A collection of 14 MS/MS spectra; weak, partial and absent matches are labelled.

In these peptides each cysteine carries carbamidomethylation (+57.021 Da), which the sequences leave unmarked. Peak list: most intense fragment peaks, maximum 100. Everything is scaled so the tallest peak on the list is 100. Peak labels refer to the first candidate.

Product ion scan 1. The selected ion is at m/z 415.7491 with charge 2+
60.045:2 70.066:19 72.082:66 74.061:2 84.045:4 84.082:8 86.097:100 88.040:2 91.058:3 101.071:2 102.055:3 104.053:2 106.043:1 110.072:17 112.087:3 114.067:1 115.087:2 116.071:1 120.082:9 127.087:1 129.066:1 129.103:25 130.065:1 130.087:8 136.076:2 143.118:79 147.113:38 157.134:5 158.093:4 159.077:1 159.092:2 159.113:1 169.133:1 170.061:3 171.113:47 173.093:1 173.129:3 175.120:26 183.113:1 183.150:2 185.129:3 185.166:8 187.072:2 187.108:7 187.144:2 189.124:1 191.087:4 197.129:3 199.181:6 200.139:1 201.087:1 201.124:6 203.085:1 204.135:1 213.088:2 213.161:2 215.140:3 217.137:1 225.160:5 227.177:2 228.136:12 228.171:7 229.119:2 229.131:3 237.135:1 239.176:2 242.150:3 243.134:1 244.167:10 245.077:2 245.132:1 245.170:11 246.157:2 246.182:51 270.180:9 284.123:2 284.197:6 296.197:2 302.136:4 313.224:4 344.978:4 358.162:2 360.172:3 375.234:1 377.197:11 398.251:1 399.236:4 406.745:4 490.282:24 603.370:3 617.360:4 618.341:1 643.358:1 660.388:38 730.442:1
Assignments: 175.12 (y1 +R) | 246.16 (y2 +A) | 377.20 (y3 +M) | 490.28 (y4 +L) | 603.37 (y5 +L) | 660.39 (y6 +G) | 171.11 (b2 +GL) | 228.14 (b3 +G) | 158.09 (y1-NH3) | 229.13 (y2-NH3) | 360.17 (y3-NH3) | 237.14 (y4-NH3 2+) | 643.36 (y6-NH3) | 143.12 (a2) | 200.14 (a3) | 406.75 (precursor-H2O 2+) | 199.18 (internal LL-CO) | 203.09 (internal MA) | 217.14 (internal LM-CO) | 227.18 (internal LL) | 245.13 (internal LM) | 284.20 (internal LGL) | 86.10 (imm(L/I)) | 104.05 (imm(M)) | 112.09 (imm(R-NH3))
Peptide: GLGLLMAR (95%)
Calculated mass: 829.4844 Da; Precursor error: -0.9 ppm; Protein match: Fatty acyl-CoA reductase (acr2, A0ABY3YXS5); Measured neutral mass: 829.484 Da

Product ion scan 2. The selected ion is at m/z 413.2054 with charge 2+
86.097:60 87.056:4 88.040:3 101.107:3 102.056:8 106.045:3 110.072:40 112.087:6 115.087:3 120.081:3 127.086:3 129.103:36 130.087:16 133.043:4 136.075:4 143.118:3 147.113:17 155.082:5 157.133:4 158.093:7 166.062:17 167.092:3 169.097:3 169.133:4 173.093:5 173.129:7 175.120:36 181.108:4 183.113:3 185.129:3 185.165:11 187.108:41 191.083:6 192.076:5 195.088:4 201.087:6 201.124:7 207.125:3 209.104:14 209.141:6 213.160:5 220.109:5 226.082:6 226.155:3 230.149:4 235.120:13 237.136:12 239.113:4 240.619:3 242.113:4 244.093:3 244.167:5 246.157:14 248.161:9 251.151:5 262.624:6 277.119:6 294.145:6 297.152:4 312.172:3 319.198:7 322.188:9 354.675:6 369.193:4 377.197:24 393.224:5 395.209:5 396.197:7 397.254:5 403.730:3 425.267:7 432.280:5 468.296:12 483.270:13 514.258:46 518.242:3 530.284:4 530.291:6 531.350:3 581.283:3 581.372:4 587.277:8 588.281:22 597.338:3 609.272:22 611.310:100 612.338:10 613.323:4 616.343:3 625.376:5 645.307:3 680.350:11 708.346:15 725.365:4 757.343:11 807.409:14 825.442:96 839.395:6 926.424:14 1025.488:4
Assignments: 175.12 (y1 +R) | 377.20 (y3 +AM) | 514.26 (y4 +H) | 611.31 (y5 +P) | 158.09 (y1-NH3) | 294.15 (b3-H2O) | 88.04 (a1) | 187.11 (a2) | 110.07 (imm(H)) | 112.09 (imm(R-NH3))
Peptide: DVPHAMR (40%)
Measured neutral mass: 824.396 Da

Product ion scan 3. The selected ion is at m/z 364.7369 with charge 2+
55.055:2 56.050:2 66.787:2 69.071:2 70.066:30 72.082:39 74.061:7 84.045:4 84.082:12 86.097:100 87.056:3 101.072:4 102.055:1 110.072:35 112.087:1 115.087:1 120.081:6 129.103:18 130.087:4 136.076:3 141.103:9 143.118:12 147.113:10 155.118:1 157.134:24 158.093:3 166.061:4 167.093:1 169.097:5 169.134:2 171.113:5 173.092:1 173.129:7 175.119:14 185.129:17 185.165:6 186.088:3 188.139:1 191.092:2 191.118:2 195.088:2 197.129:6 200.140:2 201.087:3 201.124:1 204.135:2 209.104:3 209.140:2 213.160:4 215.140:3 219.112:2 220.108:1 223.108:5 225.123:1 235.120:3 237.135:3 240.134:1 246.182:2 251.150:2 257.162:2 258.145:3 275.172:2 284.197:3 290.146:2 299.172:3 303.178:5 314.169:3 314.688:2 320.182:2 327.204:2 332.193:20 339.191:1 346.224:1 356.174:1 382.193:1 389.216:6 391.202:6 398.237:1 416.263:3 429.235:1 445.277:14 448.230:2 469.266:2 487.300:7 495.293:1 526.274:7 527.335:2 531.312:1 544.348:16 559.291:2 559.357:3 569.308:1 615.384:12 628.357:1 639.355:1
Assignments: 147.11 (y1 +K) | 275.17 (y2 +Q) | 332.19 (y3 +G) | 445.28 (y4 +I) | 544.35 (y5 +V) | 615.38 (y6 +A) | 185.13 (b2 +LA) | 284.20 (b3 +V) | 129.10 (y1-H2O) | 130.09 (y1-NH3) | 257.16 (y2-H2O) | 258.15 (y2-NH3) | 157.13 (a2) | 143.12 (internal AV-CO) | 158.09 (internal GQ-CO) | 171.11 (internal AV) | 185.17 (internal VI-CO) | 186.09 (internal GQ) | 213.16 (internal VI) | 299.17 (internal IGQ) | 398.24 (internal VIGQ) | 72.08 (imm(V)) | 84.05 (imm(Q-NH3)) | 84.08 (imm(K-NH3)) | 86.10 (imm(L/I)) | 101.07 (imm(Q))
Peptide: LAVIGQK (95%)
Calculated mass: 727.4592 Da; Precursor error: +0.0 ppm; Protein match: Dihydrolipoamide acetyltransferase component of pyruvate dehydrogenase complex (dlaT, A0ABY3Z7Y8); Measured neutral mass: 727.459 Da

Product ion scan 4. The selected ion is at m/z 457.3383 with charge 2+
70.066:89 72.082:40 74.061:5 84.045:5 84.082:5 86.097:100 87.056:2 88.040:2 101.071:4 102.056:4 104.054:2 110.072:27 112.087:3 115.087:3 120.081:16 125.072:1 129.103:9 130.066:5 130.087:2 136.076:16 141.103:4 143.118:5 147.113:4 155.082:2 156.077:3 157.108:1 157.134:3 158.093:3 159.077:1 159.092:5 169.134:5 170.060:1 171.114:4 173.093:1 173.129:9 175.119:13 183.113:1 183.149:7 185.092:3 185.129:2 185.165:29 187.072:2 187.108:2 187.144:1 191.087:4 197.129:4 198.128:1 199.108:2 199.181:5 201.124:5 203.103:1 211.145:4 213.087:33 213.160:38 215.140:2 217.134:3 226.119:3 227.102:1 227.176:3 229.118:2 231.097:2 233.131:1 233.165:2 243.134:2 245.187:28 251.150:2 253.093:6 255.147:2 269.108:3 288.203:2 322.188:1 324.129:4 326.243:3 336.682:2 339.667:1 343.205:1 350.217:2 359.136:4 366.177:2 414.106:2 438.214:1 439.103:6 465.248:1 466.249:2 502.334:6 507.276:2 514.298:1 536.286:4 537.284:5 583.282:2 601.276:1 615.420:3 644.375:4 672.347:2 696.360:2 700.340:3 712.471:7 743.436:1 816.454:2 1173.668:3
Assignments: no assignments
Peptide: unidentified
Measured neutral mass: 912.662 Da

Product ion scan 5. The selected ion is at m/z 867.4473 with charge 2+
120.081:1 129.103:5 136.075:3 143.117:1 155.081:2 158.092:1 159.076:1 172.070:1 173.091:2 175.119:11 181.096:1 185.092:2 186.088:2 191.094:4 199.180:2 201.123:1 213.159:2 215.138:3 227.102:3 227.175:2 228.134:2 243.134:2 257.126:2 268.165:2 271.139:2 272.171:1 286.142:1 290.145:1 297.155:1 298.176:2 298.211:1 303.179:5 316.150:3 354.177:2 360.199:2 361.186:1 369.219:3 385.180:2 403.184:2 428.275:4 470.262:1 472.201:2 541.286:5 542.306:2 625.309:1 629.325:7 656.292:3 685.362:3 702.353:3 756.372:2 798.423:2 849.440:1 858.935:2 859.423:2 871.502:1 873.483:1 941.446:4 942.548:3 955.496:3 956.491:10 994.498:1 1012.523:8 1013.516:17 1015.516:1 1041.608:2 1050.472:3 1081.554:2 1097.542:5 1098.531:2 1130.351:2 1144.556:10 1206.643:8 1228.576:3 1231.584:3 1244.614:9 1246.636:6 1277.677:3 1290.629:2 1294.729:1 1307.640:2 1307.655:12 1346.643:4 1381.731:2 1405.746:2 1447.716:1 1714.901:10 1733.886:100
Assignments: 175.12 (y1 +R) | 272.17 (y2 +P) | 428.28 (y3 +R) | 798.42 (y7) | 1081.55 (y9 +PW) | 541.29 (y9 2+) | 1307.66 (y11 +PE) | 227.18 (b2 +LL) | 298.21 (b3 +A) | 158.09 (y1-NH3) | 1290.63 (y11-NH3) | 1015.52 (b9-H2O) | 199.18 (a2) | 858.94 (precursor-NH3 2+)
Peptide: LLAEPEPWPSADRPR (70%)
Measured neutral mass: 1732.880 Da

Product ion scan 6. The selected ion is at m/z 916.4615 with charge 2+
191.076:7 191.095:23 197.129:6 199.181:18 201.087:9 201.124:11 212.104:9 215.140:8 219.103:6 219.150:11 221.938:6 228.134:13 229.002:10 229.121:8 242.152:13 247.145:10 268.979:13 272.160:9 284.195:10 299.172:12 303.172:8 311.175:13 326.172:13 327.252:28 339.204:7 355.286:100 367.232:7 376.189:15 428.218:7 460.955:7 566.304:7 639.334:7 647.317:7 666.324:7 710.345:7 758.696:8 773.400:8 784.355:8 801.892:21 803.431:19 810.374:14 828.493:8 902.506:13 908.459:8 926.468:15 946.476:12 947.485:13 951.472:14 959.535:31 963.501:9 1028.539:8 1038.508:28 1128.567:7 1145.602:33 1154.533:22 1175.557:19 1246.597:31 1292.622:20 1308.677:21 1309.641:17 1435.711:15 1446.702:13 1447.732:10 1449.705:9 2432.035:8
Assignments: no assignments
Peptide: no confident match
Measured neutral mass: 1830.908 Da

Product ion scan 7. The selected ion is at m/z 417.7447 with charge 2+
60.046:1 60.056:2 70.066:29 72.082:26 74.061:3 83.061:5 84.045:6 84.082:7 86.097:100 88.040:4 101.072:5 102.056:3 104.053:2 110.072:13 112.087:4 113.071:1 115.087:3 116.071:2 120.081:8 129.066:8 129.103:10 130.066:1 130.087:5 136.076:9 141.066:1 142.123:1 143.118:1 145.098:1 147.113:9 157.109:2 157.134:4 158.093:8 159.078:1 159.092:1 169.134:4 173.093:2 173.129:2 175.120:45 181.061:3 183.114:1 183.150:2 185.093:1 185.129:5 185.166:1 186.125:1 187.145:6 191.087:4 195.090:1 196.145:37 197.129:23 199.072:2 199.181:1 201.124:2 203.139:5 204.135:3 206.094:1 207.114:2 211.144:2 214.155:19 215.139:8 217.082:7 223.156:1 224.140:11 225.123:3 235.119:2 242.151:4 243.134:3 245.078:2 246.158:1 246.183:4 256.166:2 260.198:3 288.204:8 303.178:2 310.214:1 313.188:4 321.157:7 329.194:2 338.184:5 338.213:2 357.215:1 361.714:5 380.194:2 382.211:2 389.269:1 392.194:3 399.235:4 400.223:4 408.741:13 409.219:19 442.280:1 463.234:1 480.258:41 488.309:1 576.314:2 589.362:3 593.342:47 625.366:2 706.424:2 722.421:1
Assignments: 175.12 (y1 +R) | 338.18 (y2 +Y) | 409.22 (y3 +A) | 480.26 (y4 +A) | 593.34 (y5 +L) | 706.42 (y6 +I) | 242.15 (b2 +QI) | 157.11 (y1-H2O) | 158.09 (y1-NH3) | 321.16 (y2-NH3) | 392.19 (y3-NH3) | 463.23 (y4-NH3) | 576.31 (y5-NH3) | 224.14 (b2-H2O) | 225.12 (b2-NH3) | 101.07 (a1) | 214.16 (a2) | 408.74 (precursor-H2O 2+) | 157.13 (internal LA-CO) | 185.13 (internal LA) | 256.17 (internal LAA) | 84.05 (imm(Q-NH3)) | 86.10 (imm(L/I)) | 112.09 (imm(R-NH3)) | 136.08 (imm(Y))
Peptide: QILAAYR (98%)
Calculated mass: 833.4759 Da; Precursor error: -1.3 ppm; Protein match: Threonine synthase (thrC2, A0ABY3YYI6); Measured neutral mass: 833.475 Da

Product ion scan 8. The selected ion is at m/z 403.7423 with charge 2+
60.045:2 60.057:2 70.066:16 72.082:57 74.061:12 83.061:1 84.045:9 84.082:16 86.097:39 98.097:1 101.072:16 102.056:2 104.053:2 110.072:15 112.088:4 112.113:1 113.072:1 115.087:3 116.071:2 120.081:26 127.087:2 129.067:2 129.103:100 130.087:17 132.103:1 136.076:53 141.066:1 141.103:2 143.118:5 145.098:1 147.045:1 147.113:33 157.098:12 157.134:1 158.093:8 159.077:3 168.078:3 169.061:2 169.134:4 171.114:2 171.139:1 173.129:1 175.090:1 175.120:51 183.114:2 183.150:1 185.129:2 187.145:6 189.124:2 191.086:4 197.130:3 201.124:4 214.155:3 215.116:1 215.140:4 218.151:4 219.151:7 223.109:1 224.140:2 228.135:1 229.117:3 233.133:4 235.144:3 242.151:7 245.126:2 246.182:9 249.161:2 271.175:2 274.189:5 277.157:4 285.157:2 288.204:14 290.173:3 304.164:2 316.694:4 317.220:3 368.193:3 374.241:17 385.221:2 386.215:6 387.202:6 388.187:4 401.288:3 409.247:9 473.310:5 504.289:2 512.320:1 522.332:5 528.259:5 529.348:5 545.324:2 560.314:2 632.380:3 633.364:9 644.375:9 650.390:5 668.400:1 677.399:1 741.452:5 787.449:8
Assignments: 147.11 (y1 +K) | 246.18 (y2 +V) | 409.25 (y3 +Y) | 522.33 (y4 +L) | 650.39 (y5 +Q) | 157.10 (b2 +GV) | 285.16 (b3 +Q) | 130.09 (y1-NH3) | 633.36 (y5-NH3) | 129.10 (a2) | 214.16 (internal QL-CO) | 228.14 (internal VQ) | 242.15 (internal QL) | 249.16 (internal LY-CO) | 277.16 (internal LY) | 72.08 (imm(V)) | 84.05 (imm(Q-NH3)) | 84.08 (imm(K-NH3)) | 86.10 (imm(L/I)) | 101.07 (imm(Q)) | 136.08 (imm(Y))
Peptide: GVQLYVK (65%)
Measured neutral mass: 805.470 Da

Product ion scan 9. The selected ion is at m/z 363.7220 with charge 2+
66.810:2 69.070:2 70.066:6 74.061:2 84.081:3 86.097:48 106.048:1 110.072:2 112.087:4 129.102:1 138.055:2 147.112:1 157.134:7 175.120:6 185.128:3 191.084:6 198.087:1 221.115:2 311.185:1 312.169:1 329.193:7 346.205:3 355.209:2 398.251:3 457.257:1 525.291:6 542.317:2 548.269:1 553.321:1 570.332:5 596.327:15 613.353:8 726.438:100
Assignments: 175.12 (y1 +R) | 329.19 (y3 +PG) | 542.32 (y5 +GR) | 613.35 (y6 +A) | 185.13 (b2 +IA) | 398.25 (b4 +GR) | 311.19 (y3-H2O) | 312.17 (y3-NH3) | 525.29 (y5-NH3) | 596.33 (y6-NH3) | 157.13 (a2) | 355.21 (precursor-NH3 2+) | 726.44 (precursor) | 70.07 (imm(P)) | 86.10 (imm(L/I)) | 112.09 (imm(R-NH3))
Peptide: IAGRPGR (65%)
Measured neutral mass: 725.429 Da

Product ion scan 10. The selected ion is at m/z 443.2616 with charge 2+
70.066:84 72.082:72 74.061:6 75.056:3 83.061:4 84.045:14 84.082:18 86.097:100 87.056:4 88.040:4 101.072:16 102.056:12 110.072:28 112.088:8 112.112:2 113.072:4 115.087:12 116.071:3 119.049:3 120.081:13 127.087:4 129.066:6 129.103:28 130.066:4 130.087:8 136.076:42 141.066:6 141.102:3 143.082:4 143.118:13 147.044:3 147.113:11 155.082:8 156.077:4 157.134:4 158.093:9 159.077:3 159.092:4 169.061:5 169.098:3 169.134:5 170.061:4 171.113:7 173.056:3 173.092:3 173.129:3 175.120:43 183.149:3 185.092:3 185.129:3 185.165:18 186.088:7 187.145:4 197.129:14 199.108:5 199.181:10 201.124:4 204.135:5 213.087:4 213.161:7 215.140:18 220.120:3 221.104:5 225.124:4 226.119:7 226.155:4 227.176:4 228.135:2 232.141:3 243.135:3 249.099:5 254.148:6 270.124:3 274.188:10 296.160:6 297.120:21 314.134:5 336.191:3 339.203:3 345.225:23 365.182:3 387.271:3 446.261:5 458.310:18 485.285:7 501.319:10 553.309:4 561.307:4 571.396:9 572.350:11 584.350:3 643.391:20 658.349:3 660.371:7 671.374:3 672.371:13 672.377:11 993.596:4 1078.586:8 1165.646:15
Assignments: 175.12 (y1 +R) | 274.19 (y2 +V) | 387.27 (y3 +I) | 501.32 (y4 +N) | 572.35 (y5 +A) | 643.39 (y6 +A) | 243.14 (b2 +EL) | 158.09 (y1-NH3) | 225.12 (b2-H2O) | 296.16 (b3-H2O) | 102.06 (a1) | 215.14 (a2) | 72.08 (imm(V)) | 84.05 (imm(E-H2O)) | 86.10 (imm(L/I)) | 87.06 (imm(N)) | 112.09 (imm(R-NH3))
Peptide: ELAANIVR (90%)
Calculated mass: 884.5080 Da; Precursor error: +0.8 ppm; Protein match: N5-carboxyaminoimidazole ribonucleotide synthase (purK, A0ABY3Z505); Measured neutral mass: 884.509 Da

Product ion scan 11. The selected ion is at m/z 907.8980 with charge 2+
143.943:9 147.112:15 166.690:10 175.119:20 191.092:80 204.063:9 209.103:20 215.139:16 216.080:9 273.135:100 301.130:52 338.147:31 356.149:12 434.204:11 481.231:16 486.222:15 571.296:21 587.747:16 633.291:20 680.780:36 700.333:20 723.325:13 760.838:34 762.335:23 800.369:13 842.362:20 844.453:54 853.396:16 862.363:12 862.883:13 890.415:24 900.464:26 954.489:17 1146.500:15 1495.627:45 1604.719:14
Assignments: no assignments
Peptide: no confident match
Measured neutral mass: 1813.781 Da

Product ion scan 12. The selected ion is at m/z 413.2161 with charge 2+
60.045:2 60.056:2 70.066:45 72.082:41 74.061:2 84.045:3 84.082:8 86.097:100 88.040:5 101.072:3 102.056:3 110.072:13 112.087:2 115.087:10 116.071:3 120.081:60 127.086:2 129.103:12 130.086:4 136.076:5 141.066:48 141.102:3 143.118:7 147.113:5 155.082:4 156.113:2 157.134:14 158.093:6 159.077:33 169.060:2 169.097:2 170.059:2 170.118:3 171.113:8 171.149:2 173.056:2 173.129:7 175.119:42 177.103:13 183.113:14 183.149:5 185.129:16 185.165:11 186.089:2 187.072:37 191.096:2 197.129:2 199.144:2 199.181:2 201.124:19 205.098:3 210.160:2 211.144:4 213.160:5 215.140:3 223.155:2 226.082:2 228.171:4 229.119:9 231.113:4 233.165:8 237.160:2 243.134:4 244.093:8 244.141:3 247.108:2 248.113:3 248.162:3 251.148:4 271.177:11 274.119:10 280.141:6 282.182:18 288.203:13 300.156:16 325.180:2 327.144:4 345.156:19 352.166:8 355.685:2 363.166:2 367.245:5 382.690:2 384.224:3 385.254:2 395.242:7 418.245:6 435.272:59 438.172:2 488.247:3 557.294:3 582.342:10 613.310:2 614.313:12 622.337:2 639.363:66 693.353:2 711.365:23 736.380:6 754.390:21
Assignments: 175.12 (y1 +R) | 288.20 (y2 +I) | 435.27 (y3 +F) | 582.34 (y4 +F) | 639.36 (y5 +G) | 754.39 (y6 +D) | 187.07 (b2 +AD) | 244.09 (b3 +G) | 158.09 (y1-NH3) | 271.18 (y2-NH3) | 418.25 (y3-NH3) | 622.34 (y5-NH3) | 736.38 (y6-H2O) | 169.06 (b2-H2O) | 226.08 (b3-H2O) | 159.08 (a2) | 173.06 (internal DG) | 177.10 (internal GF-CO) | 205.10 (internal GF) | 352.17 (internal GFF) | 86.10 (imm(L/I)) | 88.04 (imm(D)) | 112.09 (imm(R-NH3)) | 120.08 (imm(F))
Peptide: ADGFFIR (95%)
Calculated mass: 824.4181 Da; Precursor error: -0.5 ppm; Protein match: Quinone oxidoreductase 1 (qorA7, A0ABY3YZH9); Measured neutral mass: 824.418 Da

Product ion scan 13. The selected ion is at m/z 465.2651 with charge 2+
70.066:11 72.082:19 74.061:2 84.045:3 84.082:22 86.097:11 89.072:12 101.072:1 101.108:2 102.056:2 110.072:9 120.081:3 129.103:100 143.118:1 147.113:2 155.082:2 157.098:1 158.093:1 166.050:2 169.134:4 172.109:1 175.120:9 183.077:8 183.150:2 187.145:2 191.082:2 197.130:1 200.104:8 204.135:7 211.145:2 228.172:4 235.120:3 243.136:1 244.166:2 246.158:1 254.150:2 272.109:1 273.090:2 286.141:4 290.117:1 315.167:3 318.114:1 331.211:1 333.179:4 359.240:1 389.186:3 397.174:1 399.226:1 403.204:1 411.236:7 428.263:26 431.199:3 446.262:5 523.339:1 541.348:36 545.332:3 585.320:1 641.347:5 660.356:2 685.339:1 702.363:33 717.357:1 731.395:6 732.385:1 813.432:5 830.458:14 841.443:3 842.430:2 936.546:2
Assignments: no assignments
Peptide: unassigned
Measured neutral mass: 928.516 Da

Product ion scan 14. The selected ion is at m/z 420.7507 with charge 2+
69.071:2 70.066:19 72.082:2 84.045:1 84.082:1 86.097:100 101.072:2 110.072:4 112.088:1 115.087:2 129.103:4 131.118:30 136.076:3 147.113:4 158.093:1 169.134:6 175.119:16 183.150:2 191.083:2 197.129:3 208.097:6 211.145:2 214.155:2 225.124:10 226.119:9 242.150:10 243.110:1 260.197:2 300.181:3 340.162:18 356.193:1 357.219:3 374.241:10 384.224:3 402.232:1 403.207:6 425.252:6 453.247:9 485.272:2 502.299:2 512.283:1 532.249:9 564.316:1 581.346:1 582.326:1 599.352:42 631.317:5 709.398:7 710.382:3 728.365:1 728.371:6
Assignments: 147.11 (y1 +K) | 260.20 (y2 +I) | 374.24 (y3 +N) | 502.30 (y4 +Q) | 599.35 (y5 +P) | 300.18 (y5 2+) | 242.15 (b2 +IQ) | 129.10 (y1-H2O) | 485.27 (y4-NH3) | 582.33 (y5-NH3) | 710.38 (y6-NH3) | 225.12 (b2-NH3) | 214.16 (a2) | 226.12 (internal QP) | 243.11 (internal QN) | 340.16 (internal PQN) | 356.19 (internal QNI) | 453.25 (internal PQNI) | 70.07 (imm(P)) | 84.05 (imm(Q-NH3)) | 84.08 (imm(K-NH3)) | 86.10 (imm(L/I)) | 101.07 (imm(Q))
Peptide: IQPQNIK (85%)
Calculated mass: 839.4865 Da; Precursor error: +0.4 ppm; Protein match: Cytochrome bc1 complex Rieske iron-sulfur subunit (aioB, A0ABY3Z8I0); Measured neutral mass: 839.487 Da

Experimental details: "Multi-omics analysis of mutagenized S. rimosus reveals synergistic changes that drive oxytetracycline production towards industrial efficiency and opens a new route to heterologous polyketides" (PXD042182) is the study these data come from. Sample origin: Streptomyces rimosus subsp. rimosus. Digestion enzyme: trypsin. Spectra were acquired on Q Exactive HF. Charge deconvolution was applied to those fragments whose charge was readable.